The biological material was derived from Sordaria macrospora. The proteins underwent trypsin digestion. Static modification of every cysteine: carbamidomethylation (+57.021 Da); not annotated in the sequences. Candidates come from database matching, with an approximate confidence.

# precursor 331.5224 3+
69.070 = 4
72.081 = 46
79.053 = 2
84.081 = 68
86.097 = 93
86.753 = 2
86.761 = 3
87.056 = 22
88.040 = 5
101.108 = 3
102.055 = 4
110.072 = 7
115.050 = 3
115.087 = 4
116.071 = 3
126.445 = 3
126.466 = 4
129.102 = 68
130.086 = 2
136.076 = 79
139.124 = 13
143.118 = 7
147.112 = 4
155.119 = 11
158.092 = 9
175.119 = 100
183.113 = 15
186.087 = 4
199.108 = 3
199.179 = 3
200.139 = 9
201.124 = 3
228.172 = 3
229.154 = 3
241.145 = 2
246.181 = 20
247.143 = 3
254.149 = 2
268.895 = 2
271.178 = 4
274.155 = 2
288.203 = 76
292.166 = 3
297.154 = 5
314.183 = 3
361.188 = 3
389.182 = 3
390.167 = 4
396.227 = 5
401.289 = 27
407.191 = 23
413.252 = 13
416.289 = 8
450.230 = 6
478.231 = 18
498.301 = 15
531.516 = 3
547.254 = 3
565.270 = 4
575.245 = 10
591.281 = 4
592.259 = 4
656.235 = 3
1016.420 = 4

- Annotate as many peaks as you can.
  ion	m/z
imm(K-NH3)	84.081
imm(L/I)	86.097
imm(N)	87.056
imm(D)	88.040
a1	101.108
imm(Y)	136.076
y1-NH3	158.092
y1	175.119
int(AN)	186.087
y2-NH3	271.178
b2-H2O	274.155
y2	288.203
b2	292.166
b3-H2O	389.182
b3-NH3	390.167
y3	401.289
b3	407.191
b4	478.231
y4-NH3	498.301
b5-NH3	575.245

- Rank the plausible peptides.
  KYDANLIR
Estimated probability: 99%

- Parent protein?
  Uncharacterized protein (SMACR_12071, A0A8S8ZY69), residues 639 to 646.

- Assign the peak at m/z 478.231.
  m/z 478.231 is assigned as b4, that is, the first 4 residues (KYDA), charge 1+.

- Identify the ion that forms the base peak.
  Identity of m/z 175.119: y1 - the last residue (R), charge 1+.